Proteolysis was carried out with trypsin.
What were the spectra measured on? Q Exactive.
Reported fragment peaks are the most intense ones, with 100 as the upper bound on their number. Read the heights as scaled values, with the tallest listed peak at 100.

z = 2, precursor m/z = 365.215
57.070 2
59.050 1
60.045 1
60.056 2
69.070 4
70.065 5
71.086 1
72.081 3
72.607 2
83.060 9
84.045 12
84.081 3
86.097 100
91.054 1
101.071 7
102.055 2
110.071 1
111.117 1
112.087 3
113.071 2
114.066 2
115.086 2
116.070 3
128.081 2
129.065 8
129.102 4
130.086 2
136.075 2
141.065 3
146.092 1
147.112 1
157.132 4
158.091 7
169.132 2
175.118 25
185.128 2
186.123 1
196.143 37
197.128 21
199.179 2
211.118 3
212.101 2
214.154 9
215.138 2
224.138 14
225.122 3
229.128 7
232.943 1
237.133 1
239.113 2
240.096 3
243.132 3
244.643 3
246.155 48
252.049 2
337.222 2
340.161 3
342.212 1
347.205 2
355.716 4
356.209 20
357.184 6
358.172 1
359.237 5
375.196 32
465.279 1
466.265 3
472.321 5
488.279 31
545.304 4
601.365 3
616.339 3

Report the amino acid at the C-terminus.
Arginine, R.

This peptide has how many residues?
7 residues.

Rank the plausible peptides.
IAGELAR (prob. 99%)

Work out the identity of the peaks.
84.045 E-H2O immonium
86.097 L/I immonium
101.071 AG-CO internal
102.055 E immonium
112.087 R-NH3 immonium
129.065 AG internal
157.132 a(2)
158.091 y(1)-NH3
175.118 y(1)
185.128 b(2)
214.154 a(3)
215.138 EL-CO internal
224.138 b(3)-H2O
225.122 EL-H2O internal
229.128 y(2)-NH3
243.132 EL internal
244.643 y(4)(2+)
246.155 y(2)
342.212 y(3)-NH3
356.209 precursor-H2O(2+)
359.237 y(3)
466.265 b(5)-H2O
488.279 y(4)
545.304 y(5)
616.339 y(6)

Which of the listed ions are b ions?
b2.

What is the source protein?
Carbamoyltransferase (NITMOv2_3683, A0A0K2GGI8), residues 398 to 404.